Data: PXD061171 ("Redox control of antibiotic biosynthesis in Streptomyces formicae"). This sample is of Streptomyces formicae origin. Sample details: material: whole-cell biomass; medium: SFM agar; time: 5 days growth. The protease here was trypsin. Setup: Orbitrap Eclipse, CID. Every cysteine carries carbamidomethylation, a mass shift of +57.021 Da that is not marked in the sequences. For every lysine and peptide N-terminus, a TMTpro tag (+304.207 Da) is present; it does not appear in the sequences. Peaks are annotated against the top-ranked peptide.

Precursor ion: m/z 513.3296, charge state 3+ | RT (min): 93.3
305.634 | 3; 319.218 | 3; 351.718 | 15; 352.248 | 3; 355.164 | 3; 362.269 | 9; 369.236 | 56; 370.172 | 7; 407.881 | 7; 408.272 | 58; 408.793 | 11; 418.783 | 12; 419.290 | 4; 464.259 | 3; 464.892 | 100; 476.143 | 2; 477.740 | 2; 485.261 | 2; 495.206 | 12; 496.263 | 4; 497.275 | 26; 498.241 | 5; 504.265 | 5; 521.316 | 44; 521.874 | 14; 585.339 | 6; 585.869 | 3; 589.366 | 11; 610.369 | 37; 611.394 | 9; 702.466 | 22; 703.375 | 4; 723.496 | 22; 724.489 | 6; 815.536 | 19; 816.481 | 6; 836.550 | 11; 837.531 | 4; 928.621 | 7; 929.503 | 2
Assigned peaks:
- 369.236: y3
- 497.275: y4
- 610.369: y5
- 836.550: y7
- 418.783: y7^2+
- 589.366: b3
- 702.466: b4
- 815.536: b5
- 928.621: b6
- 419.290: y7^2+ 13C
Potential peptides: {"GNLLILIQPPR": "99%"}
Modifications: only the fixed ones; Chemical formula: C65[13C]7H125N17[15N]2O17; Monoisotopic mass: 1536.9676 Da; Intensity explained: 36%; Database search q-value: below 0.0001; Protein: CobN component of cobalt chelatase involved in B12 biosynthesis (KY5_6081c, A0A291QHA5); Organism: Streptomyces formicae; Neutral mass: 1536.967 Da; Stretches of unproven order: G1-L3, P9-R11